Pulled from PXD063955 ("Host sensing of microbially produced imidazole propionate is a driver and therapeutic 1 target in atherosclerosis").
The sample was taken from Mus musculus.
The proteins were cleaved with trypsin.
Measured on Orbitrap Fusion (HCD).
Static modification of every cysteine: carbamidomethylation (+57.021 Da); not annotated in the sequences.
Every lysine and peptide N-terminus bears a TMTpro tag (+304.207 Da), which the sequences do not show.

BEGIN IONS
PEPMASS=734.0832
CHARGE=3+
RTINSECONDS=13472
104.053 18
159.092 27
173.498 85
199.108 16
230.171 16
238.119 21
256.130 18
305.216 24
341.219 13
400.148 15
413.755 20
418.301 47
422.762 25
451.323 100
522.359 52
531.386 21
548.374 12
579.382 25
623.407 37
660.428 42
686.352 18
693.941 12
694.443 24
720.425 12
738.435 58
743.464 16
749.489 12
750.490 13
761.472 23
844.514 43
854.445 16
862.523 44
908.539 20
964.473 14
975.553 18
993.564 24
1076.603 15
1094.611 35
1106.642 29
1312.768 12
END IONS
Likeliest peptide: ILETTMTPTGIDTAK (prob. 99%)
Molecular formula: C84[13C]14H168N18[15N]4O31S
Calculated mass: 2199.2318 Da
Mass error: -1.8 ppm
Explained intensity: 67%
Bond coverage: 12 of 14
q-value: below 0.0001
Species: Mus musculus
Measured neutral mass: 2199.228 Da
Explained peaks: 104.053 M immonium, 199.108 int(TP), 238.119 int(PTG-H2O), 256.130 int(PTG), 305.216 tag ion, 418.301 b1, 451.323 y1, 522.359 y2, 531.386 b2, 623.407 y3, 660.428 b3, 720.425 y4-H2O, 738.435 y4, 743.464 b4-H2O, 761.472 b4, 844.514 b5-H2O, 862.523 b5, 908.539 y6, 975.553 b6-H2O, 993.564 b6, 1076.603 b7-H2O, 1094.611 b7, 1106.642 y8